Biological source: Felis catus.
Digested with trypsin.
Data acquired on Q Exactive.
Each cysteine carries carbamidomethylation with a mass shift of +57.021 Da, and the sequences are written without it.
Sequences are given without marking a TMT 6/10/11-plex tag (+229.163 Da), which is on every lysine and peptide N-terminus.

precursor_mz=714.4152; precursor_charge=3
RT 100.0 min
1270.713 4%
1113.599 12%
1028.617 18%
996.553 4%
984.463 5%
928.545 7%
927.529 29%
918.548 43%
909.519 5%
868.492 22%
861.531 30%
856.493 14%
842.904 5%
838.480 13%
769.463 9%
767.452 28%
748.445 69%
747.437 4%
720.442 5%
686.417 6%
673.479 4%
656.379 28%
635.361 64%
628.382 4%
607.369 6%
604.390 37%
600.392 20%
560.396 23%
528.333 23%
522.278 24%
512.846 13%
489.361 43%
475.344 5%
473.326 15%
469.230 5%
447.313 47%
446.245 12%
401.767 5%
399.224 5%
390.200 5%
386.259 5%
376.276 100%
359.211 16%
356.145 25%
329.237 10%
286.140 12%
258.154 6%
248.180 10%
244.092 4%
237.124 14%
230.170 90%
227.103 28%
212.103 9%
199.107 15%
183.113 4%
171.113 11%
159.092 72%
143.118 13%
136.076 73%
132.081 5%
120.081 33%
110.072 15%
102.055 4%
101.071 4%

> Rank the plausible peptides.
ESPLISAWPEELIAK, 99%

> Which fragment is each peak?
102.06 [E immonium]; 159.09 [W immonium]; 230.17 [tag ion]; 356.15 [PEE internal]; 359.21 [b1]; 376.28 [y1]; 401.77 [y5^2+]; 446.25 [b2]; 447.31 [y2]; 469.23 [PEEL internal]; 560.40 [y3]; 628.38 [a4]; 656.38 [b4]; 673.48 [y4]; 769.46 [b5]; 838.48 [b6-H2O]; 856.49 [b6]; 909.52 [b7-H2O]; 927.53 [b7]; 1028.62 [y7]; 1113.60 [b8]
Probably co-isolated: EYLILGLDGATYDLK [z=3] - 489.36 [y2]; 522.28 [b2]; 635.36 [b3]; 748.45 [b4]; 767.45 [y4]; 861.53 [b5]; 868.49 [y5]; 918.55 [b6]; 996.55 [y7]